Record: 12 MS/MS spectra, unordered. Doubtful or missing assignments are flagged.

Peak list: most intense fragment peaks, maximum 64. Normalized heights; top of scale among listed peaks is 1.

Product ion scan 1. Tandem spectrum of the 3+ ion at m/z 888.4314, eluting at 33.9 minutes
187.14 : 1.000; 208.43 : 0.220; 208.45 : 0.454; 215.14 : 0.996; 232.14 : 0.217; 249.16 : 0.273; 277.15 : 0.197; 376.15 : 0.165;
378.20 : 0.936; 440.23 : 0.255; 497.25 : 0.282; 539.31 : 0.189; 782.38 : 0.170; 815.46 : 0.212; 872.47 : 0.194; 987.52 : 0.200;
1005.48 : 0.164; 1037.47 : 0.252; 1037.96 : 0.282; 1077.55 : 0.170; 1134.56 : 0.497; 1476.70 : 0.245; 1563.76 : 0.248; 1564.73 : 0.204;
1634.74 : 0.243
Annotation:
232.14 y2 +GR
440.23 y4 +AH
539.31 y5 +V
815.46 y7 +YL
987.52 y8 +D[Carbamidomethyl]
1134.56 y9 +F
1476.70 y13
1563.76 y14 +S
782.38 y14(2+)
1037.47 y18(2+)
215.14 b2 +TL
378.20 b3 +Y
187.14 a2
249.16 int(LY-CO)
277.15 int(LY)
376.15 int(VM[Oxidation]E)
Putative IDs:
* TLYLVM[Oxidation]EYASGGEVFD[Carbamidomethyl]YLVAHGR: 0.60
* TLYLVM[Oxidation]EYASGGEVFDYLVAH[Carbamidomethyl]GR: 0.05
* TLYLVM[Oxidation]EYASGGE[Carbamidomethyl]VFDYLVAHGR: 0.05

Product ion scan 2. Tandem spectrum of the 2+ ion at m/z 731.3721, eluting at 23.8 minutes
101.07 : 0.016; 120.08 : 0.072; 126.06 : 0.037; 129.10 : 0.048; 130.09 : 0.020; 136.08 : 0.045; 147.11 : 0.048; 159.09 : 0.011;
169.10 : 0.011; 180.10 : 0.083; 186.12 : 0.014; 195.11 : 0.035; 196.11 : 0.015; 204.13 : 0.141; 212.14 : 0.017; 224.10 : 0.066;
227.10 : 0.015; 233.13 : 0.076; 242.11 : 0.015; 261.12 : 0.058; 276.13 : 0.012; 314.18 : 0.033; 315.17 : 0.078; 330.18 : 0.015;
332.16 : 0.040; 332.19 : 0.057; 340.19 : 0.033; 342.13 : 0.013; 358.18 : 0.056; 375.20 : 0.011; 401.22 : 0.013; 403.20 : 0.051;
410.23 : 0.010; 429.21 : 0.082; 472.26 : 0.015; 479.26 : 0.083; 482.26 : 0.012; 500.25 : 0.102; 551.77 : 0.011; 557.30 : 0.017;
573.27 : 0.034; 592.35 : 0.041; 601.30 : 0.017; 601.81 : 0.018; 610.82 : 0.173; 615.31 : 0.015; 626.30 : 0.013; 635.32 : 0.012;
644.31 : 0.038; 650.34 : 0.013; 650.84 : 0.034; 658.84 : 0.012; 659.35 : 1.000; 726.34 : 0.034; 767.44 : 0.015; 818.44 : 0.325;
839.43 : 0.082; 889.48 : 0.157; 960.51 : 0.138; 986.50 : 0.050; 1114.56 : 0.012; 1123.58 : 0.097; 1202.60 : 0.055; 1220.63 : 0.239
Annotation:
147.11 y1 +K
204.13 y2 +G
332.19 y3 +Q
479.26 y4 +F
592.35 y5 +L
818.44 y7 +PE
889.48 y8 +A
960.51 y9 +A
1123.58 y10 +Y
1220.63 y11 +P
610.82 y11(2+)
659.35 y12(2+) +P
242.11 b3 +GSP
573.27 b6 +PYA
644.31 b7 +A
129.10 y1-H2O
130.09 y1-NH3
186.12 y2-H2O
314.18 y3-H2O
315.17 y3-NH3
650.34 y12-H2O(2+)
224.10 b3-H2O
626.30 b7-H2O
169.10 int(AP)
195.11 int(PP)
227.10 int(PE)
233.13 int(PY-CO)
261.12 int(PY)
276.13 int(FQ)
332.16 int(PYA)
340.19 int(PEL)
358.18 int(PPY)
403.20 int(PYAA)
429.21 int(PPYA)
500.25 int(PPYAA)
615.31 int(PELFQ)
101.07 immonium Q
120.08 immonium F
136.08 immonium Y
Putative IDs:
* GSPPYAAPELFQGK: 0.99

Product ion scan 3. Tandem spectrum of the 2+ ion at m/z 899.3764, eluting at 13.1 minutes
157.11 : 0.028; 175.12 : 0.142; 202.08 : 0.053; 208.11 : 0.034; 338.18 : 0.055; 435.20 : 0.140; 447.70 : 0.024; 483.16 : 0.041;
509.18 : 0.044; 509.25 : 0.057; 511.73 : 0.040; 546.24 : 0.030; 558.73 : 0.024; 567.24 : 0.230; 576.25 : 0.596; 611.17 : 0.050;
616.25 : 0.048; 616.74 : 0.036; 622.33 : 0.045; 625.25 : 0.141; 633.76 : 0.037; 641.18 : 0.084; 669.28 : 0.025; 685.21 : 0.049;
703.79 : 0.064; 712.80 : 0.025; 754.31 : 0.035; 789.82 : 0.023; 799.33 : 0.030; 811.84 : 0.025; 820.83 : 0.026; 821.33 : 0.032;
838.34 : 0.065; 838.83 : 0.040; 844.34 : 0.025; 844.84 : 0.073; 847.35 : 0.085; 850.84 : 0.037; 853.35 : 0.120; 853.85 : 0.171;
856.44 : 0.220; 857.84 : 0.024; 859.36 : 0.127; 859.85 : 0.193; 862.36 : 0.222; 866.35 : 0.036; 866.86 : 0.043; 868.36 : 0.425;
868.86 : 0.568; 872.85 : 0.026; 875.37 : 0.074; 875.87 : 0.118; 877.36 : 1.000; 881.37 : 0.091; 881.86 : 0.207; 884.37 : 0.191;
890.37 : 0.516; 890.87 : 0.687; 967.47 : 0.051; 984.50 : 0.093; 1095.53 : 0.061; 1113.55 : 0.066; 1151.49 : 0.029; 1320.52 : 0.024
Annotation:
175.12 y1 +R
338.18 y2 +Y
509.25 y4 +GN
622.33 y5 +I
856.44 y7 +PH
984.50 y8 +Q
1113.55 y9 +E
633.76 y10(2+) +D[Cation:Ca]
669.28 y11(2+) +A
712.80 y12(2+) +S
202.08 b2 +NS
685.21 b7
157.11 y1-H2O
435.20 y3-NH3
967.47 y8-NH3
1095.53 y9-H2O
625.25 y10-NH3(2+)
703.79 y12-H2O(2+)
754.31 y13-H2O(2+)
890.37 precursor-H2O(2+)
890.87 precursor-NH3(2+)
Putative IDs:
* NSATSADEQPHIGNYR, carrying a calcium ion in place of two protons (+37.947 Da) at an undetermined site: 0.90

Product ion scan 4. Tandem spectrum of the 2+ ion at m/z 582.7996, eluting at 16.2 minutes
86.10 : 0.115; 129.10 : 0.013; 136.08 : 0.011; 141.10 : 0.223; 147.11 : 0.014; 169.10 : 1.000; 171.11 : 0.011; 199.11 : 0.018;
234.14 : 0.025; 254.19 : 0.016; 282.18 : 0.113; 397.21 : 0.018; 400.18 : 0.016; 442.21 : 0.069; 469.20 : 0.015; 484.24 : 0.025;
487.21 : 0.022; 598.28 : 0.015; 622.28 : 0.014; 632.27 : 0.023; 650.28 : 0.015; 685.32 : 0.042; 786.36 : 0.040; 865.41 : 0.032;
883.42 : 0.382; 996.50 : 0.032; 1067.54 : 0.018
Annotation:
147.11 y1 +K
234.14 y2 +S
397.21 y3 +Y
484.24 y4 +S
598.28 y5 +N
685.32 y6 +S
786.36 y7 +T
883.42 y8 +P
442.21 y8(2+)
996.50 y9 +I
1067.54 y10 +A
169.10 b2 +PA
282.18 b3 +I
129.10 y1-H2O
865.41 y8-H2O
141.10 a2
254.19 a3
171.11 int(PT-CO)
199.11 int(PT)
400.18 int(PTSN)
487.21 int(PTSNS)
650.28 int(PTSNSY)
86.10 immonium L/I
136.08 immonium Y
Putative IDs:
* PAIPTSNSYSK: 0.99

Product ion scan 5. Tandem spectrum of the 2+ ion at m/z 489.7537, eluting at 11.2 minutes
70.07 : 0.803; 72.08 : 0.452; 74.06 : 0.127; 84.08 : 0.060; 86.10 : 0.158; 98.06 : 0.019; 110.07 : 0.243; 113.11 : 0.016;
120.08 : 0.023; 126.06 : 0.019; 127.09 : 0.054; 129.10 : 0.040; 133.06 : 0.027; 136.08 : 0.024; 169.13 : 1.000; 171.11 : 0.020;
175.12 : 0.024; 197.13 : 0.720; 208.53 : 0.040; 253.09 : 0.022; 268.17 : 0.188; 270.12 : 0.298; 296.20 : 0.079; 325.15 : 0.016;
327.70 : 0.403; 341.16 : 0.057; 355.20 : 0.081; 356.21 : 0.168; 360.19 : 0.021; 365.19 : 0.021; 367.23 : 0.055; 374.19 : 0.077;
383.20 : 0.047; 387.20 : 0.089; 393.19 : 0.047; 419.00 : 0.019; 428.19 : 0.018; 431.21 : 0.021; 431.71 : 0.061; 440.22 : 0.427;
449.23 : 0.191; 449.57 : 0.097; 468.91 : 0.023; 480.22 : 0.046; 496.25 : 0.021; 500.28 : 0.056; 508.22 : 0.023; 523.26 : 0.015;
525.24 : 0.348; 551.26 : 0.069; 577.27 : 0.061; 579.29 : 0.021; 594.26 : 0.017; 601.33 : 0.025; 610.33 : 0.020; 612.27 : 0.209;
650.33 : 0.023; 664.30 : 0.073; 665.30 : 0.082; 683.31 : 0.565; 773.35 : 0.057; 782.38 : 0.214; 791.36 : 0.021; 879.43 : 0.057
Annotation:
133.06 y1 +N
270.12 y2 +H
341.16 y3 +A
428.19 y4 +S
525.24 y5 +P
612.27 y6 +S
683.31 y7 +A
782.38 y8 +V
879.43 y9 +P
440.22 y9(2+)
197.13 b2 +VP
296.20 b3 +V
367.23 b4 +A
253.09 y2-NH3
508.22 y5-NH3
594.26 y6-H2O
665.30 y7-H2O
431.21 y9-H2O(2+)
431.71 y9-NH3(2+)
169.13 a2
171.11 int(VA)
268.17 int(PVA)
355.20 int(PVAS)
393.19 int(PSAH)
70.07 immonium P
72.08 immonium V
110.07 immonium H
Putative IDs:
* VPVASPSAHN: 0.99

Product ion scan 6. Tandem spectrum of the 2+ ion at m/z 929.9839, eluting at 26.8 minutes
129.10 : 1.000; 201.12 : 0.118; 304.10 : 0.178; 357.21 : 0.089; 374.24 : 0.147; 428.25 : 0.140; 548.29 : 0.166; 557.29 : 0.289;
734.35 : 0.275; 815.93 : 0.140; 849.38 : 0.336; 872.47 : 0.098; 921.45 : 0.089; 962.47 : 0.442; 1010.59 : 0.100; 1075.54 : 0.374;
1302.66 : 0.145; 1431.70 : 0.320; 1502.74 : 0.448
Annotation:
374.24 y3 +NIK
734.35 y6 +GD[Carbamidomethyl]M
849.38 y7 +D
962.47 y8 +L
1075.54 y9 +L
1302.66 y11 +NL
1431.70 y12 +E
1502.74 y13 +A
815.93 y14(2+) +K
872.47 y15(2+) +L
357.21 b3 +DLK
428.25 b4 +A
557.29 b5 +E
1010.59 b9
129.10 y1-H2O
201.12 a2
921.45 precursor-NH3(2+)
Putative IDs:
* DLKAENLLLDGD[Carbamidomethyl]MNIK: 0.70

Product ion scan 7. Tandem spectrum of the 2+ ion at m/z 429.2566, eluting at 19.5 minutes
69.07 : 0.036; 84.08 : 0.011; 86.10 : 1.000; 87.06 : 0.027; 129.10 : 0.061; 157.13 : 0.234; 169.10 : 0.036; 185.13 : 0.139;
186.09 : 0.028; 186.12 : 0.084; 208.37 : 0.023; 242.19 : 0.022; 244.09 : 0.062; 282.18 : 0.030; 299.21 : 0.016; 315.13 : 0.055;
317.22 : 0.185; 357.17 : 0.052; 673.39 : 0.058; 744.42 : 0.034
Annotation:
317.22 y2 +K[Carbamidomethyl]L
673.39 y5 +NEL
744.42 y6 +A
185.13 b2 +IA
299.21 y2-H2O
157.13 a2
186.09 int(AN)
244.09 int(NE)
315.13 int(ANE)
357.17 int(NEL)
86.10 immonium L/I
87.06 immonium N
Putative IDs:
* IANELK[Carbamidomethyl]L: 0.55

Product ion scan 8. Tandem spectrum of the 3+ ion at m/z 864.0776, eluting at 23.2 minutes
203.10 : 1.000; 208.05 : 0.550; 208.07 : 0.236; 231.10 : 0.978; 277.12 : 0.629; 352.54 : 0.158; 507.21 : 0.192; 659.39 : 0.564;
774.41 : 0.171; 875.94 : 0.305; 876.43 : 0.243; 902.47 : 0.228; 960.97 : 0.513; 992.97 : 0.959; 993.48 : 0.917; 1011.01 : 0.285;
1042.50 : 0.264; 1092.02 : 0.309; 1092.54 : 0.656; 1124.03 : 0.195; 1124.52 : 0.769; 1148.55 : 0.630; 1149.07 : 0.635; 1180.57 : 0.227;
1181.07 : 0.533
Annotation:
659.39 y6
774.41 y7 +D
902.47 y8 +Q
875.94 y15(2+)
992.97 y17(2+) +SM[Oxidation]
1042.50 y18(2+) +V
1124.03 y19(2+) +M[Dioxidation]
1180.57 y20(2+) +L
231.10 b2 +TE
507.21 b4 +LM[Dioxidation]
1092.02 y19-CH4SO(2+)
203.10 a2
277.12 int(LM[Dioxidation])
1181.07 y20(2+) iso1
Putative IDs:
* TELM[Dioxidation]VSM[Oxidation]GYTREEIQDSLVGQR: 0.40

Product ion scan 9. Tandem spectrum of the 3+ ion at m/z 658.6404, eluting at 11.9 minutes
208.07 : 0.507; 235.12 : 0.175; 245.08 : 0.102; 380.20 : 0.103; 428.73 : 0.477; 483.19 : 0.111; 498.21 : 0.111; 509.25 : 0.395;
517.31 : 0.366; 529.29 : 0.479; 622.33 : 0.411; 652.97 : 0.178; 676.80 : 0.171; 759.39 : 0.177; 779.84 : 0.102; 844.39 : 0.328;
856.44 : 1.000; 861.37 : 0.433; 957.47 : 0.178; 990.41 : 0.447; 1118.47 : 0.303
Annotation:
509.25 y4
622.33 y5 +I
759.39 y6 +H
380.20 y6(2+)
856.44 y7 +P
428.73 y7(2+)
861.37 b9
990.41 b10 +E
1118.47 b11 +Q
676.80 b13(2+) +PH
652.97 precursor-NH3(3+)
235.12 int(PH)
245.08 int(DE)
Putative IDs:
* GRN[Deamidated]SATSADEQPHIGNYR: 0.80

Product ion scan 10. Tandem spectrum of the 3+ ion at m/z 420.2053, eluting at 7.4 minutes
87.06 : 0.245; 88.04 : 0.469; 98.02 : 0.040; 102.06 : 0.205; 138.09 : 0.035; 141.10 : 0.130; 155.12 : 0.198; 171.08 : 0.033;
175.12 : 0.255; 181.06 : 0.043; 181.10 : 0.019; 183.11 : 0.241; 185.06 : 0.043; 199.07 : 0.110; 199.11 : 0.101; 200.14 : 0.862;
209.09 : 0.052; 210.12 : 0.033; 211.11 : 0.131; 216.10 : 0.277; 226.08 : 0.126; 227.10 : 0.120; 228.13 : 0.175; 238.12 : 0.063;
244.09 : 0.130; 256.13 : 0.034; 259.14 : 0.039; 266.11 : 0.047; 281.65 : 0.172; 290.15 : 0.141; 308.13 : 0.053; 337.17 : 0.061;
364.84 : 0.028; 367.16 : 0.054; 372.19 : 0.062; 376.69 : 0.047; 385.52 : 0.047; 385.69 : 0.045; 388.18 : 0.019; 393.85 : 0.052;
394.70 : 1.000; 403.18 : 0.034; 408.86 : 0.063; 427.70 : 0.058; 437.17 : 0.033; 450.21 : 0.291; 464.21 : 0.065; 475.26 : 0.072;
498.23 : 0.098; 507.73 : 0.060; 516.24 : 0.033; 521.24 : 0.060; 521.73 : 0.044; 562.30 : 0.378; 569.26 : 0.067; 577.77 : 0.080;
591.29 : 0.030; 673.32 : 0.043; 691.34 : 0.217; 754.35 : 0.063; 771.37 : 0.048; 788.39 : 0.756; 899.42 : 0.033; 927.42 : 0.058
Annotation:
175.12 y1 +R
290.15 y2 +D
475.26 y3 +K[Carbamidomethyl]
562.30 y4 +S
281.65 y4(2+)
691.34 y5 +E
788.39 y6 +P
394.70 y6(2+)
516.24 y8(2+) +NE
228.13 b2 +NL
673.32 y5-H2O
337.17 y5-H2O(2+)
771.37 y6-NH3
385.69 y6-H2O(2+)
899.42 y7-H2O
450.21 y7-H2O(2+)
507.73 y8-NH3(2+)
210.12 b2-H2O
211.11 b2-NH3
87.06 a1
200.14 a2
199.11 int(EP-CO)
209.09 int(EP-H2O)
216.10 int(NE-CO)
226.08 int(NE-H2O)
227.10 int(EP)
244.09 int(NE)
88.04 immonium D
102.06 immonium E
Putative IDs:
* NLNEPESK[Carbamidomethyl]DR: 0.75

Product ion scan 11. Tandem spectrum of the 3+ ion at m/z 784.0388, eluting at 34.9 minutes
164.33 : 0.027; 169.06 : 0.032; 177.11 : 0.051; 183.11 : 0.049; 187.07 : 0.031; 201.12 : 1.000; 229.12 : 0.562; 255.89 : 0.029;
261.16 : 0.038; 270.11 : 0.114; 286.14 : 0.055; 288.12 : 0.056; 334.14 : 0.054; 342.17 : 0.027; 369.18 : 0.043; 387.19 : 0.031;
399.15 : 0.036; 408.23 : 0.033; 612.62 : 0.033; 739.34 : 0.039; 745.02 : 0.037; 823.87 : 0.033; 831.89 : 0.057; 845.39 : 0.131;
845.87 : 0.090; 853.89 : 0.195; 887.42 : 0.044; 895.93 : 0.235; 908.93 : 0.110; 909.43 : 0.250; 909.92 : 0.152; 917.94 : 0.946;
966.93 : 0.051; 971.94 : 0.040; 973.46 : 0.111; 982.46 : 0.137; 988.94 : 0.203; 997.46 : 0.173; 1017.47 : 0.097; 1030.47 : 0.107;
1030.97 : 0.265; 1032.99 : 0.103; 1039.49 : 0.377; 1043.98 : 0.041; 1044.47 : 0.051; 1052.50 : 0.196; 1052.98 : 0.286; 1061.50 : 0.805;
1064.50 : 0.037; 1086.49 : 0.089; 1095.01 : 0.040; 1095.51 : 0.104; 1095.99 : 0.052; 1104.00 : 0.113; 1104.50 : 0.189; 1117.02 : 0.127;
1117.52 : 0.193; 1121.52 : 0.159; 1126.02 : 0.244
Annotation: nothing assigned
Putative IDs: unassigned

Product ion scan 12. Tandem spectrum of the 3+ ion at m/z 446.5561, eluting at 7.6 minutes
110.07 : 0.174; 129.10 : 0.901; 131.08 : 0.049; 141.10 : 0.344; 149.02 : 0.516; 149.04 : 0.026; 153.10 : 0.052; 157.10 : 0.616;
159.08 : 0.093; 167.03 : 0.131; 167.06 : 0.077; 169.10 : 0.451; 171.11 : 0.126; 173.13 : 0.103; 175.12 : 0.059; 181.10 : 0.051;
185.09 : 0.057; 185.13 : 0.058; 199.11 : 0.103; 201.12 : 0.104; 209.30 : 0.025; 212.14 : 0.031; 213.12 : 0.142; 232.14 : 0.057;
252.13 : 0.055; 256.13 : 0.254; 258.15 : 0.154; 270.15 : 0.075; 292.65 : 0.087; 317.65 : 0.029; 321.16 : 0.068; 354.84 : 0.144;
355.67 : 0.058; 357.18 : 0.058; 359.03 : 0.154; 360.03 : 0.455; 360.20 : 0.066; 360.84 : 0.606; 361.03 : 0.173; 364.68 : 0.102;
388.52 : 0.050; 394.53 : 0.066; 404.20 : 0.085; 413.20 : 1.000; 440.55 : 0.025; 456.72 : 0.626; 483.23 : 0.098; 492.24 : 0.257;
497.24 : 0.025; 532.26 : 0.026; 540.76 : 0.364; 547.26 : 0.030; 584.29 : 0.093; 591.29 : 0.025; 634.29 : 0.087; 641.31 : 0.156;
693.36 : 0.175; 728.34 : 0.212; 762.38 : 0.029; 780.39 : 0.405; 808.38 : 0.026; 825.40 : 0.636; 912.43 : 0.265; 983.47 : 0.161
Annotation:
175.12 y1 +R
232.14 y2 +G
360.20 y3 +Q
584.29 y5 +HS
292.65 y5(2+)
641.31 y6 +G
321.16 y6(2+)
728.34 y7 +S
364.68 y7(2+)
825.40 y8 +P
413.20 y8(2+)
912.43 y9 +S
456.72 y9(2+)
983.47 y10 +A
492.24 y10(2+)
540.76 y11(2+) +P
360.84 y11(3+)
591.29 y12(2+) +T
394.53 y12(3+)
157.10 b2 +GV
258.15 b3 +T
355.67 y7-H2O(2+)
808.38 y8-NH3
404.20 y8-H2O(2+)
483.23 y10-H2O(2+)
129.10 a2
440.55 precursor-H2O(3+)
131.08 int(AS-CO)
141.10 int(PA-CO)
159.08 int(AS)
169.10 int(PA)
171.11 int(TP-CO)
173.13 int(VT-CO)
181.10 int(TP-H2O)
185.09 int(SP)
199.11 int(TP)
201.12 int(VT)
252.13 int(TPA-H2O)
256.13 int(PAS)
270.15 int(TPA)
357.18 int(TPAS)
497.24 int(PASPSG)
110.07 immonium H
Putative IDs:
* GVTPASPSGHSQGR: 0.99

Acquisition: The material is from Homo sapiens. The sample: strain: 293A; material: immunopurified MARK2 gel band from transfected cells; genotype: MARK2-K82R (kinase inactive) overexpression. The digesting enzyme was trypsin. Mass spectrometer Q Exactive HF, fragmentation HCD.